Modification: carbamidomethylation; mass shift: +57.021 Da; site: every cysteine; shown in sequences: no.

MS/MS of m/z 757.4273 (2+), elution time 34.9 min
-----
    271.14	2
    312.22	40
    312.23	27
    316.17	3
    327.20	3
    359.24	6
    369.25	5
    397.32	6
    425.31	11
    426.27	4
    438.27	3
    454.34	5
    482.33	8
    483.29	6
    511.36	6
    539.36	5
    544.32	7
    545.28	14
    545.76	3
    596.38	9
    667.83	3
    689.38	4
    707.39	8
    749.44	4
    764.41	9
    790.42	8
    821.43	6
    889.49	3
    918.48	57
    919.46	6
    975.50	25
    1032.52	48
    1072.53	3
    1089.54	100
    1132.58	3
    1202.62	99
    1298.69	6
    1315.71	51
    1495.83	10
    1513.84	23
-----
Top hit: VVIIGGGPGGYNAAIR (0.99)
PTMs: none | Molecular formula: C68H112N20O19 | Monoisotopic mass: 1512.8413 Da | Mass error: -0.8 ppm | Share of listed intensity explained: 82% | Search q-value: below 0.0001 | Neutral mass: 1512.840 Da
Labelled peaks:
312.23,b3
359.24,y3
397.32,a4
425.31,b4
454.34,a5
482.33,b5
539.36,b6
544.32,y5
545.28,y12 2+
596.38,b7
707.39,y6
764.41,y7
821.43,y8
918.48,y9
975.50,y10
1032.52,y11
1072.53,y12-NH3
1089.54,y12
1202.62,y13
1298.69,y14-NH3
1315.71,y14
1513.84,p

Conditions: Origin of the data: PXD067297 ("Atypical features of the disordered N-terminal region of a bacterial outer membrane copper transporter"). The sample was obtained from Caulobacter vibrioides NA1000. Periplasmic/OM extraction with Zwittergent, FASP digestion with trypsin or trypsin/Glu-C, nanoElute C18 column, timsTOF Pro PASEF, Mascot search. Experimental condition: strain: NA1000; medium: PYE. The proteins underwent trypsin digestion. The instrument was timsTOF Pro.